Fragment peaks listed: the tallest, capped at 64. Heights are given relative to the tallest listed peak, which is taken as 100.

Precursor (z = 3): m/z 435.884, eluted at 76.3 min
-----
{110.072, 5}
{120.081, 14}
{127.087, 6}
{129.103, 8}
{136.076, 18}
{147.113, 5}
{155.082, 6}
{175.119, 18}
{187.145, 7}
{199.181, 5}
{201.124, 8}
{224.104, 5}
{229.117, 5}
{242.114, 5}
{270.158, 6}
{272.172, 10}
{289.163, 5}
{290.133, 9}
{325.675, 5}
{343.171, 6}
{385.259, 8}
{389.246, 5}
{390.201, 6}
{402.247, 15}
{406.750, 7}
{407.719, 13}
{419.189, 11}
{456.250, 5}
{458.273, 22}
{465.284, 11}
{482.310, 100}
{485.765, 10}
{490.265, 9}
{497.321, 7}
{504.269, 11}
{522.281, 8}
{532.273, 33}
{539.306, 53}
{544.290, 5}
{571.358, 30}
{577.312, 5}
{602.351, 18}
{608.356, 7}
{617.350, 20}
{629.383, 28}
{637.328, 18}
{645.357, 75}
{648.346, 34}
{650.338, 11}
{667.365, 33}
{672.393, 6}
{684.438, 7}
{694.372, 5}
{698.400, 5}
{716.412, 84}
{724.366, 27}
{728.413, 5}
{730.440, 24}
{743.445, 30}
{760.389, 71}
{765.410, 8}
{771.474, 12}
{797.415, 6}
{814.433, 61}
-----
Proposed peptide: DGYGVFQHLNR (confidence 0.99)
Modified residues: none
Chemical formula: C58H84N18O17
Calculated monoisotopic mass: 1304.6262 Da
Intensity explained: 25%
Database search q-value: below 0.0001
Neutral mass: 1304.630 Da
Annotated peaks: imm. H (110.07); imm. F (120.08); imm. Y (136.08); y1 (175.12); y4^2 (270.16); y2 (289.16); y5-NH3^2 (325.68); y3 (402.25); y6^2 (407.72); y8^2 (485.77); y4-NH3 (522.28); y4 (539.31); y5-NH3 (650.34); y5 (667.37); y6-NH3 (797.42); y6 (814.43)

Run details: The study covers Homo sapiens and Toxoplasma gondii RH. Experimental condition: strain: RH AP2XII-1 mAID / AP2XI-2 mAID; material: infected human foreskin fibroblast cells; genotype: AP2XII-1 and AP2XI-2 conditional double knockdown (auxin-inducible degron); treatment: indole-3-acetic acid (AP2 depletion); time: 48 h; medium: DMEM with 10% fetal bovine serum. Digestion enzyme: trypsin. Acquisition was done on Q Exactive HF.